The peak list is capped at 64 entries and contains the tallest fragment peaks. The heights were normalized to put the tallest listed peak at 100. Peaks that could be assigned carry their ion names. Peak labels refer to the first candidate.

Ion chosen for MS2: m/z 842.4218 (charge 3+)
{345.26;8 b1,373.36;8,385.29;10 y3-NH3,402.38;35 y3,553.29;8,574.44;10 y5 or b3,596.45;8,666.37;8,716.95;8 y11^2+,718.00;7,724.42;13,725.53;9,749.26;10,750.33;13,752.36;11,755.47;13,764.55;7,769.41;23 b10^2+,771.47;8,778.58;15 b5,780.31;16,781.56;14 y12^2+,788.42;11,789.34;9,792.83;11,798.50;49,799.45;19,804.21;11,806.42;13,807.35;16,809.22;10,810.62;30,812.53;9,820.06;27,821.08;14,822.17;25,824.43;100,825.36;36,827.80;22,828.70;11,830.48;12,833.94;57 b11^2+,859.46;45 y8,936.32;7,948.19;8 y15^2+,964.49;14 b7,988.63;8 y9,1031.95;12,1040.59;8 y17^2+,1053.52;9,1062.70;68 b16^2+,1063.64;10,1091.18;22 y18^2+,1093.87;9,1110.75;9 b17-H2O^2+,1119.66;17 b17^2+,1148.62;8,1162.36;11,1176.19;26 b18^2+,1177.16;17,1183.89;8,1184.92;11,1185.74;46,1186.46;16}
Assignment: [+229.1629]-DTQGFGEESK[+229.1629]EPSTGDNIR [0.99]
PTMs: a TMT 6/10/11-plex tag on the N-terminus and a TMT 6/10/11-plex tag on K10; Molecular formula: C100[13C]8H171N27[15N]2O40; Error: -0.5 ppm; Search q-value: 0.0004; Species: Mus musculus; Order taken from the database: Q3-G4, G6-E7, S9-K10, P12-D16

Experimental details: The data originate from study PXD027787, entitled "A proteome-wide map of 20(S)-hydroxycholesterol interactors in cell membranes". The specimen is from Mus musculus. Conditions of this sample: strain: NIH3T3; material: cell lysate; extract: biotinylated 20(S)-hydroxycholesterol probe pulldown; method: TMT10plex labelling, real-time search. The proteins had been digested by trypsin. Fragmentation technique: CID. Expect fragment mass errors of up to 0.5 m/z.